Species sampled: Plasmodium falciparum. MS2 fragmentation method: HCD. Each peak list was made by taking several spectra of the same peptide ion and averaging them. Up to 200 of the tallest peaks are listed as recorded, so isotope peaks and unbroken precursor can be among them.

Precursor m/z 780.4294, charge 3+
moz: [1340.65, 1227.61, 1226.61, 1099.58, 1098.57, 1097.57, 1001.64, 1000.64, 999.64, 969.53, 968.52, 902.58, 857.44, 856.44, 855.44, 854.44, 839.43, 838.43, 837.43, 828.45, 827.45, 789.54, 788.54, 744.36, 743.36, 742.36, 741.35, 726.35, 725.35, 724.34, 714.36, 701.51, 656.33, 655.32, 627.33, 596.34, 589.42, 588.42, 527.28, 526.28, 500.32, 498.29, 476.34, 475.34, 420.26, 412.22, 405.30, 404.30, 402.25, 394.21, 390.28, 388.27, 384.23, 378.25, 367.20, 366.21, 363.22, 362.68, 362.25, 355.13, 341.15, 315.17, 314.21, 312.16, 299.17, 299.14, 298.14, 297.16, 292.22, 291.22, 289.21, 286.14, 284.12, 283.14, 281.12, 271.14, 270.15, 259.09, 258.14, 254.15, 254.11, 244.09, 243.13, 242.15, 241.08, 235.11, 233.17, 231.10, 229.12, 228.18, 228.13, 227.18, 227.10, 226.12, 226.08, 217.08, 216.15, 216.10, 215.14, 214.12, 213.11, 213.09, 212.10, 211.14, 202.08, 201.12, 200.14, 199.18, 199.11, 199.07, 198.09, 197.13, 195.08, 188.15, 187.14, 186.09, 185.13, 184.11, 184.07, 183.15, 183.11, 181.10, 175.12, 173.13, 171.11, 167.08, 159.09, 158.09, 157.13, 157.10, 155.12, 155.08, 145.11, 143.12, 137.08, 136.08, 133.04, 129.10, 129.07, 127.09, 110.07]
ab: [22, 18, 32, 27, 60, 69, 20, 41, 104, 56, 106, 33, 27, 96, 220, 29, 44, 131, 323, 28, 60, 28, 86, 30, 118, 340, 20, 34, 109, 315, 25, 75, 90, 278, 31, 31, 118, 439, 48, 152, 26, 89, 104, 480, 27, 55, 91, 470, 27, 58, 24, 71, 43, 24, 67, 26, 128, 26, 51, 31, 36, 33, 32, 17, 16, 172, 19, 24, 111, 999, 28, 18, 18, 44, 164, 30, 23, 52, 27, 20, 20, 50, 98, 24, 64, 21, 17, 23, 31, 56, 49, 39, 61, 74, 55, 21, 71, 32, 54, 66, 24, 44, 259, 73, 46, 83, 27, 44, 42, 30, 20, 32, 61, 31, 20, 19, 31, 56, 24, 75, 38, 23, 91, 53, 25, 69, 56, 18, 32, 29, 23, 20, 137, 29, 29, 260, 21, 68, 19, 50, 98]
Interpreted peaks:
ion	m/z
Imm-Y	136.08
Imm-Y M+1	137.08
whole tag	145.11
internal-IA-CO	157.13
internal-SL-CO	173.13
internal-SL-H2O	183.11
internal-NS-H2O	184.07
internal-NP-CO	184.11
internal-IA	185.13
a1	188.15
internal-ES-H2O	199.07
internal-LL-CO	199.18
internal-SL	201.12
internal-NS	202.08
internal-NP	212.10
internal-NP M+1	213.11
internal-LE-CO	215.14
internal-EN-CO	216.10
b1	216.15
internal-ES	217.08
internal-EN-H2O	226.08
internal-LL	227.18
internal-EE-CO	231.10
internal-EE-H2O	241.08
internal-LE	243.13
internal-EN	244.09
internal-EE	259.09
internal-PNS-H2O	281.12
y1	291.22
y1 M+1	292.22
internal-NSI-H2O	297.16
internal-PNS	299.14
internal-SLL	314.21
internal-NSI	315.17
internal-ENP	341.15
b2	363.22
y2	404.30
y2 M+1	405.30
internal-PNSI	412.22
y3	475.34
y3 M+1	476.34
a3	498.29
y8(2+)	500.32
b3	526.28
b3 M+1	527.28
y4	588.42
y4 M+1	589.42
internal-PNSIIA	596.34
a4	627.33
b4	655.32
b4 M+1	656.33
y5	701.51
a5	714.36
b5-H2O	724.34
b5-H2O M+1	725.35
b5-H2O M+2	726.35
b5	742.36
b5 M+1	743.36
b5 M+2	744.36
y6	788.54
y6 M+1	789.54
a6	827.45
a6 M+1	828.45
b6-H2O	837.43
b6-H2O M+1	838.43
b6-H2O M+2	839.43
b6	855.44
b6 M+1	856.44
b6 M+2	857.44
y7	902.58
b7	968.52
b7 M+1	969.53
y8	999.64
y8 M+1	1000.64
y8 M+2	1001.64
b8	1097.57
b8 M+1	1098.57
b8 M+2	1099.58
b9	1226.61
b9 M+1	1227.61
b10	1340.65
Top candidate: [iTRAQ4plex]-AFYESLLEENPNSIIAIK[iTRAQ4plex] - very strong
Modified residues: an iTRAQ 4-plex tag on the N-terminus and an iTRAQ 4-plex tag on K18
Elemental formula: C102[13C]6H171N23[15N]2O32
Theoretical neutral mass: 2338.2664 Da
Intensity explained: 79%
Cleavages seen: 17 of 17
Residues the ladder does not order: none